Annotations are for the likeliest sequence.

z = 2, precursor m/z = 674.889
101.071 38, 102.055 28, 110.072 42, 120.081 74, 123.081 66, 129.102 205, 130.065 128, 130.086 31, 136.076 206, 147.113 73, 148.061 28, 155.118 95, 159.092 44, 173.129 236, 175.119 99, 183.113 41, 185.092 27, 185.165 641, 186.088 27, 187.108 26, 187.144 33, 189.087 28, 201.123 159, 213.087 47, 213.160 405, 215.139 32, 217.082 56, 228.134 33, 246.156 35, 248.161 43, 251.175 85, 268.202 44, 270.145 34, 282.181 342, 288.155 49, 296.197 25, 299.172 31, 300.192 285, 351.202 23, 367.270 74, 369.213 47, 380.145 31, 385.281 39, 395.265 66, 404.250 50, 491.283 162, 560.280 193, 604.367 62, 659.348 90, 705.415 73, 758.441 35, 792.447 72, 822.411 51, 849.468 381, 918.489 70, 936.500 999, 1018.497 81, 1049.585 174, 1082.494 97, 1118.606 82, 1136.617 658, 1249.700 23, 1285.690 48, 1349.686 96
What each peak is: y1 +K 147.11, y2 +T 248.16, y3 +K(+27.99) 404.25, y4 +S 491.28, y5 +I 604.37, y6 +T 705.42, y7 +S 792.45, y8 +G 849.47, y9 +S 936.50, y10 +I 1049.59, y11 +S 1136.62, y12 +L 1249.70, b2 +VL 213.16, b3 +S 300.19, y1-H2O 129.10, y1-NH3 130.09, y9-H2O 918.49, y11-H2O 1118.61, b3-H2O 282.18, b4-H2O 395.27, a2 185.17, internal LS-CO 173.13, internal LS-H2O 183.11, internal TI-CO 187.14, internal ST 189.09, internal LS 201.12, internal TI 215.14, internal SIS-H2O 270.15, internal SIS 288.16
What it could be:
* VLSISGSTISK(+27.99)TK (90%)
Modifications: formylation on K11
Elemental formula: C58H105N15O21
Calculated monoisotopic mass: 1347.7609 Da
Matched intensity: 72%
Order taken from the database: none

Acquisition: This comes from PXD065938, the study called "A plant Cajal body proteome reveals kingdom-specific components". Source species: Nicotiana benthamiana. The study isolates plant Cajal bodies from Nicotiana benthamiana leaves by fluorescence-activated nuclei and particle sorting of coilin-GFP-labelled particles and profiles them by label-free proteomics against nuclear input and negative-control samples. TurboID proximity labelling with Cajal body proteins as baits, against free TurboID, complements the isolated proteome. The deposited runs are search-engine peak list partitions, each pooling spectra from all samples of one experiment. Conditions of this sample: material: leaf; extract: streptavidin-enriched biotinylated proteins; treatment: biotin labelling; method: Q Exactive HF, top7; pooled peak list. Digest: trypsin. These are deconvoluted peaks, so an ion of higher charge, the precursor included, can appear at its 1+ m/z.